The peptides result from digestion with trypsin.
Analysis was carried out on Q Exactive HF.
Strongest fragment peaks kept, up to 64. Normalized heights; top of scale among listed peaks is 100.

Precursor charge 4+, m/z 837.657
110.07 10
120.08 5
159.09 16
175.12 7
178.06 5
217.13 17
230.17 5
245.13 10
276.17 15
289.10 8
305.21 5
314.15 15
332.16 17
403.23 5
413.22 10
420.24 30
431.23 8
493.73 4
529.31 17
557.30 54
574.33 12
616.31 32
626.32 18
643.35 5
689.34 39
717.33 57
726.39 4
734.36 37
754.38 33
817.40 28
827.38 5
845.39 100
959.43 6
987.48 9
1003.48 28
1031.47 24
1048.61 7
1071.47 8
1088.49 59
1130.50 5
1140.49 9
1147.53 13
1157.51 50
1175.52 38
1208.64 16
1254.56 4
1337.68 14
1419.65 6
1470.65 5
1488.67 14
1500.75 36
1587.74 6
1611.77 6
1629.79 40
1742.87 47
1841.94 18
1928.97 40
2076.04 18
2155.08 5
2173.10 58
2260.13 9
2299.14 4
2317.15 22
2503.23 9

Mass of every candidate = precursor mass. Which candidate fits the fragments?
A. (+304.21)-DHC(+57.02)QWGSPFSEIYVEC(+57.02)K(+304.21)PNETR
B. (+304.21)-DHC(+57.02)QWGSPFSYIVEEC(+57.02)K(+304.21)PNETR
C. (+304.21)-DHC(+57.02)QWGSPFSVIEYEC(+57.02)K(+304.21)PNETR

Option C. The b and y ion matches total 21 for A, 21 for B and 24 for C.

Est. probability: 99%
Fragment annotation: [(110.07, "imm(H)"), (120.08, "imm(F)"), (159.09, "imm(W)"), (175.12, "y1"), (217.13, "PF-CO internal"), (245.13, "PF internal"), (276.17, "y2"), (289.10, "C(+57.02)Q internal"), (305.21, "tag ion"), (314.15, "SPF-H2O internal"), (332.16, "SPF internal"), (420.24, "b1"), (431.23, "PFSV internal"), (529.31, "a2"), (557.30, "b2"), (616.31, "y5"), (689.34, "a3"), (717.33, "b3"), (817.40, "a4"), (827.38, "b4-H2O"), (845.39, "b4"), (1003.48, "a5"), (1031.47, "b5"), (1048.61, "y6"), (1071.47, "b6-NH3"), (1088.49, "b6"), (1147.53, "a7"), (1157.51, "b7-H2O"), (1175.52, "b7"), (1208.64, "y7"), (1254.56, "b8-H2O"), (1337.68, "y8"), (1419.65, "b9"), (1488.67, "b10-H2O"), (1500.75, "y9"), (1587.74, "b11-H2O"), (1611.77, "y10-H2O"), (1629.79, "y10"), (1742.87, "y11"), (1841.94, "y12"), (1928.97, "y13"), (2076.04, "y14"), (2155.08, "y15-H2O"), (2173.10, "y15"), (2260.13, "y16"), (2299.14, "y17-H2O"), (2317.15, "y17"), (2503.23, "y18")]